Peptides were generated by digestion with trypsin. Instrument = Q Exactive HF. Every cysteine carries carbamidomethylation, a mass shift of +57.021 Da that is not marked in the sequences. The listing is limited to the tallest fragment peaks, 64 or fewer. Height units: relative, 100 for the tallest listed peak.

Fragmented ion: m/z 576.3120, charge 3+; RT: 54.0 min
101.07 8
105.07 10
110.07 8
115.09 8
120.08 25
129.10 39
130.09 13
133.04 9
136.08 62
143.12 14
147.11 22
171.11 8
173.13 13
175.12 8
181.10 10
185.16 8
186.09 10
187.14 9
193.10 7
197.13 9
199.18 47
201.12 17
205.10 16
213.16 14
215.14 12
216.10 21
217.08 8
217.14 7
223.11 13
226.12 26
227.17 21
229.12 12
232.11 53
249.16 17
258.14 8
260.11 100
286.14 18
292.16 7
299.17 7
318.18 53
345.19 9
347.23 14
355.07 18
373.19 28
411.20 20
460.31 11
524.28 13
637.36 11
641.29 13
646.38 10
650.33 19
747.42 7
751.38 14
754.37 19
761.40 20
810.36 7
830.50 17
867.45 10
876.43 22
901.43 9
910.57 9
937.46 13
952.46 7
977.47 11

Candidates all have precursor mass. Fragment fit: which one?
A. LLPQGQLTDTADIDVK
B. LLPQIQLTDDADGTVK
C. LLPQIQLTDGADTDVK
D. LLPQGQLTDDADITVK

Best fit: D

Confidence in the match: firm, 99%
Annotated peaks: y1 147.11, y3 347.23, y4 460.31, y6 646.38, y7 761.40, y8 876.43, y9 977.47, b2 227.17, b6 637.36, y1-H2O 129.10, y1-NH3 130.09, a2 199.18, imm. Q 101.07